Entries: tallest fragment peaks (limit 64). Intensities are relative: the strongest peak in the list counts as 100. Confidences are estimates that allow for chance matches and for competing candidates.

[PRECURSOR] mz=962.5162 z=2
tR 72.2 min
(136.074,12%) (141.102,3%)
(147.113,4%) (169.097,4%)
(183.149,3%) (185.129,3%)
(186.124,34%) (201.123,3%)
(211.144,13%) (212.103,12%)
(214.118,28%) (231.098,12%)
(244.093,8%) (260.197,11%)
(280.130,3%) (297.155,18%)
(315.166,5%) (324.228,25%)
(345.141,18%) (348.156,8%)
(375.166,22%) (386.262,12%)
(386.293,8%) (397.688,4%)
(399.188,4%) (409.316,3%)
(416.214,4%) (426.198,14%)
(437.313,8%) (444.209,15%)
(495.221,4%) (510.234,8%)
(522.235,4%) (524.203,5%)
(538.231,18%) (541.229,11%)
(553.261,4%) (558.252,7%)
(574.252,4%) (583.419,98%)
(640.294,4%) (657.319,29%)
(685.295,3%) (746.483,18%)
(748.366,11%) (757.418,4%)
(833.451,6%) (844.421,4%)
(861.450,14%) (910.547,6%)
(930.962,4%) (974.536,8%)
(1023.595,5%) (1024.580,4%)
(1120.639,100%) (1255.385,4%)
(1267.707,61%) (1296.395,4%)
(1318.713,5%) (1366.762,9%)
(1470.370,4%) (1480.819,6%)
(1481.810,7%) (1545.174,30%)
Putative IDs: {"NVTENVFPNYYPLLLK": 0.99}
Mods: none
Formula: C92H138N20O25
Monoisotopic mass: 1923.0142 Da
Share of listed intensity explained: 78%
Neutral mass: 1923.018 Da
Order not shown by the fragments: N1-V2, N9-Y10, P12-L14
Peaks accounted for: y1+ = 147.113, y2+ = 260.197, y5+ = 583.419, y6+ = 746.483, y8+ = 1023.595, y9+ = 1120.639, y10+ = 1267.707, y12+ = 1480.819, b2+ = 214.118, b3+ = 315.166, b4+ = 444.209, b5+ = 558.252, b6+ = 657.319, b3-H2O+ = 297.155, b4-H2O+ = 426.198, b5-NH3+ = 541.229, b6-NH3+ = 640.294, a2+ = 186.124, a4+ = 416.214, PL-CO internal = 183.149, VT internal = 201.123, PL internal = 211.144, PN internal = 212.103, TE internal = 231.098, EN internal = 244.093, PLL internal = 324.228, TEN internal = 345.141, PNY internal = 375.166, PLLL internal = 437.313, FPNY internal = 522.235, PNYY internal = 538.231, PNYYPL internal = 748.366, imm Y = 136.074, y12+ M+1 = 1481.810

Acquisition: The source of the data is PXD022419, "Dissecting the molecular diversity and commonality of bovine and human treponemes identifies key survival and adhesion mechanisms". The sample: organism: Treponema phagedenis; material: cell pellet. Proteolysis: trypsin. Measurements were performed with Q Exactive as the instrument.